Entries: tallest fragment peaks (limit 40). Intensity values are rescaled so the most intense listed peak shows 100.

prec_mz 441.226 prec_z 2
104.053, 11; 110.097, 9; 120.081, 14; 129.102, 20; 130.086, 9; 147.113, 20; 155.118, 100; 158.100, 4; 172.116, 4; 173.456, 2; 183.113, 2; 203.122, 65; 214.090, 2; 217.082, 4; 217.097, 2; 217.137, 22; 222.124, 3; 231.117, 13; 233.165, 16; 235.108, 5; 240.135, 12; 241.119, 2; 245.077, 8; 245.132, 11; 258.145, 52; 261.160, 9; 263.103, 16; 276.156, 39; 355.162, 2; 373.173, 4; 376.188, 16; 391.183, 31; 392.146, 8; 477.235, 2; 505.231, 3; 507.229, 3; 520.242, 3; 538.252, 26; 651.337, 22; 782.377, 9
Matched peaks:
* 104.053 = Imm-M
* 120.081 = Imm-F
* 129.102 = y1-H2O
* 130.086 = y1-NH3
* 147.113 = y1
* 203.122 = a2
* 217.082 = internal DE-CO
* 217.137 = internal ML-CO
* 231.117 = b2
* 233.165 = internal LF-CO
* 235.108 = internal FD-CO
* 245.077 = internal DE
* 245.132 = internal ML
* 258.145 = y2-H2O
* 261.160 = internal LF
* 263.103 = internal FD
* 276.156 = y2
* 373.173 = y3-H2O
* 376.188 = internal LFD
* 391.183 = y3
* 392.146 = internal FDE
* 505.231 = internal LFDE
* 507.229 = internal MLFD
* 520.242 = y4-H2O
* 538.252 = y4
* 651.337 = y5
* 782.377 = y6
Suggested sequence: VMLFDEK, very high
Mods: none
Elemental formula: C40H64N8O12S
Matched intensity: 76%
Backbone bonds with an ion: 6 of 6
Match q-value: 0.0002
Source protein: Large ribosomal subunit protein uL24 (rplX, Q8RIG6)
Location: 80-86
Precursor neutral mass: 880.437 Da
Order taken from the database: none

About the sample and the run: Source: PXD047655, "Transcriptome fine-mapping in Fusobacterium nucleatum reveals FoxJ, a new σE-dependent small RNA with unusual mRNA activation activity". The sample was obtained from Fusobacterium nucleatum subsp. nucleatum ATCC 23726. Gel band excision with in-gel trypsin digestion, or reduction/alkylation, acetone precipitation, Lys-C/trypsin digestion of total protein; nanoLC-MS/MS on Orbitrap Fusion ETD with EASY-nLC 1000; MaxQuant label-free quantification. Protein cleavage by trypsin. Precursors were fragmented using HCD; instrument: Orbitrap Fusion.